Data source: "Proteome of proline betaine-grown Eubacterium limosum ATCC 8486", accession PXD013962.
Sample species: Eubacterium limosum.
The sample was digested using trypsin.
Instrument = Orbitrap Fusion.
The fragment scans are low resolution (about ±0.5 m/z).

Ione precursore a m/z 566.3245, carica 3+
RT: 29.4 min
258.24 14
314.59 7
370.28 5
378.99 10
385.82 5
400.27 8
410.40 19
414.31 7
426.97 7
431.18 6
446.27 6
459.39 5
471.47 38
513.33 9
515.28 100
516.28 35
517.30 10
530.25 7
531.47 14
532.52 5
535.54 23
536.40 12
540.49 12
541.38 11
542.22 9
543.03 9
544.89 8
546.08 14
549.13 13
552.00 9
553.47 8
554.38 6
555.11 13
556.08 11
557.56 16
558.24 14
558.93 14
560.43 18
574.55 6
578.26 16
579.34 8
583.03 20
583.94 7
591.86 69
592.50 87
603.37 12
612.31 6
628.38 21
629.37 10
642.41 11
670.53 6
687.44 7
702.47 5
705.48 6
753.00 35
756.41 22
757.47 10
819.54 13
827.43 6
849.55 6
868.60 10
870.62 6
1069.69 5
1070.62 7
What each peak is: y4 515.28 | b11 2+ 591.86 | b9 2+ 471.47 | b14-H2O 2+ 753.00 | y4 iso1 516.28 | b10 2+ 535.54 | y6 756.41 | y5 628.38 | b11-H2O 2+ 583.03 | precursor-H2O 3+ 560.43 | y4 2+ 258.24 | a6 642.41 | y5 iso1 629.37 | y6 2+ or b7 2+ 378.99 | y3-H2O 400.27 | b8-H2O 2+ 426.97 | y7 2+ 414.31 | y7 827.43 | b6 670.53 | b8 870.62 | b10 1069.69
Match: KIDTIVSLAQLPENR - 90%
PTMs: none
Formula: C74H129N21O24
Precursor error: -0.2 ppm
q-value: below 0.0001
Taxon: Eubacterium limosum
Precursor neutral mass: 1695.952 Da
Order taken from the database: K1-V6, S7-L8, P12-R15